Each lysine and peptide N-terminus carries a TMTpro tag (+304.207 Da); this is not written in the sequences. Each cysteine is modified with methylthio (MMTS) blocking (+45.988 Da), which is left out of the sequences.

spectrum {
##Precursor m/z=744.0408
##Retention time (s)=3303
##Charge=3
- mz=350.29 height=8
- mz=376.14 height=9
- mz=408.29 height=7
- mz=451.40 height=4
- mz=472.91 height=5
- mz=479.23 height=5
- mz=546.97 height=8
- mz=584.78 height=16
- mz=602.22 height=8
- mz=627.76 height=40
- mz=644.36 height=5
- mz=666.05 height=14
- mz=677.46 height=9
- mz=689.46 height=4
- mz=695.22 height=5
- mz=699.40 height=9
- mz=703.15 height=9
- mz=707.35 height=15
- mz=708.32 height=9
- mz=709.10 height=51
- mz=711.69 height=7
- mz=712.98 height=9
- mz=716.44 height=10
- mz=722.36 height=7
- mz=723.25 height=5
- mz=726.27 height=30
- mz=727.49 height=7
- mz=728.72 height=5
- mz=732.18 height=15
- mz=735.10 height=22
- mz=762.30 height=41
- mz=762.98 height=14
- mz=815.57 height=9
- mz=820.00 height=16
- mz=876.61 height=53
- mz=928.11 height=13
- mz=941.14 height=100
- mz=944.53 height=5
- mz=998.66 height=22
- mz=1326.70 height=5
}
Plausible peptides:
  APQDVEM[+15.9949]KDLEDES (very strong, 99%)
Modified residues: oxidation on M7 | Elemental formula: C81[13C]14H154N18[15N]4O36S | Monoisotopic mass: 2229.0968 Da | Mass error: +1.7 ppm | Bonds covered: 9 of 13 | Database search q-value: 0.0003 | Source protein: Uncharacterized protein C11orf98 (C11orf98, E9PRG8) | Protein positions: 110-123 | Protein's organism: Homo sapiens | Measured neutral mass: 2229.101 Da | Residues the ladder does not order: P2-D4, M7-K8, E13-S14
Fragment ions: 350.29 -> y3+, 479.23 -> y4+, 707.35 -> y6+, 928.11 -> y13++, 376.14 -> b1+, 716.44 -> b4+, 408.29 -> b5++, 944.53 -> b6+, 762.30 -> b8++, 820.00 -> b9++, 876.61 -> b10++, 941.14 -> b11++, 998.66 -> b12++, 689.46 -> y6-H2O+, 699.40 -> b4-NH3+ or y9-H2O++, 815.57 -> b5+ or y11++

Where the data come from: Organism(s): Homo sapiens. Experimental condition: strain: neuroblastoma cell line expressing inducible ALK-BirA*; material: cells; extract: streptavidin pull-down of biotinylated proteins. The proteins had been digested by trypsin. Acquisition details: instrument Orbitrap Fusion Lumos, fragmentation CID. Low-resolution MS/MS; allow 0.5 m/z on fragment masses.